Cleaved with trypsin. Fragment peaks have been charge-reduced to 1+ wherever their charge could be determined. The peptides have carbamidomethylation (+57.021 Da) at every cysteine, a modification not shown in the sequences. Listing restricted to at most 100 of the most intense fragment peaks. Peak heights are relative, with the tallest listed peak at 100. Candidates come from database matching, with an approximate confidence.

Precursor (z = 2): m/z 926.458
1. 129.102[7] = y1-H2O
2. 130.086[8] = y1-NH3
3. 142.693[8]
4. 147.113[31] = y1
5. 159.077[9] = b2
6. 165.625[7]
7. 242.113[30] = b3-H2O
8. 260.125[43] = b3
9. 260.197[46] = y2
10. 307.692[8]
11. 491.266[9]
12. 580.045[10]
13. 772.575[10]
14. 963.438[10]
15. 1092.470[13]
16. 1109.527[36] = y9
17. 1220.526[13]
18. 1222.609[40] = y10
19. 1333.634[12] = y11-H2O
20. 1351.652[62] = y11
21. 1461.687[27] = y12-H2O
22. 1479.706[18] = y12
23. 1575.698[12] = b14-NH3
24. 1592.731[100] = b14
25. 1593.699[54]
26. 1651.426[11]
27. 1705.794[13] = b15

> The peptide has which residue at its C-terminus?
K = lysine.

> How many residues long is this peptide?
It contains 16 residues.

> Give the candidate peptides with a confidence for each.
SATLQELGYRDENDLK
Match probability: 0.99

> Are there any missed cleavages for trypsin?
Missed cleavage count: 1; located after R10.